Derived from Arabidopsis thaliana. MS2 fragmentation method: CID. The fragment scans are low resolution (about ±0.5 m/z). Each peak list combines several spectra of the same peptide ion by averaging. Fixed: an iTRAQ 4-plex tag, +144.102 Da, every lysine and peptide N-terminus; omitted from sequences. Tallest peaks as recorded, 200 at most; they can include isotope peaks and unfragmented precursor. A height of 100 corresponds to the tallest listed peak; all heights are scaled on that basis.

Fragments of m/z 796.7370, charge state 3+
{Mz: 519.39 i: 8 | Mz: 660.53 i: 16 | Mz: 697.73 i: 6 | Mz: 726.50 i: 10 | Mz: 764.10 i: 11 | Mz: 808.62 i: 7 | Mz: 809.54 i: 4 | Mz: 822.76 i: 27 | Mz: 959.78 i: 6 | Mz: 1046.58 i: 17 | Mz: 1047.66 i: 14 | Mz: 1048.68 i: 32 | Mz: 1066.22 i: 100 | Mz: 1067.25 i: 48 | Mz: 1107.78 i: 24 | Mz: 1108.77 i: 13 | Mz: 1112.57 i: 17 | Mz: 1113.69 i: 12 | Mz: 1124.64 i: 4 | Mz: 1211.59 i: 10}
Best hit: LM[+15.9949]EYGNMLVMEQENVKR (low) / LMEYGNM[+15.9949]LVMEQENVKR (very low)
Protein: Ribulose bisphosphate carboxylase/oxygenase activase, chloroplastic (RCA, P10896); Protein positions: 393-409; Organism: Arabidopsis thaliana
Ion assignments for the leading candidate: y4+ 660.53 | y7+ 1046.58 | y7+ M+1 1047.66 | y16++ 1066.22 | b16++ 1107.78 | b8+ 1112.57 | b8+ M+1 1113.69 | b9+ 1211.59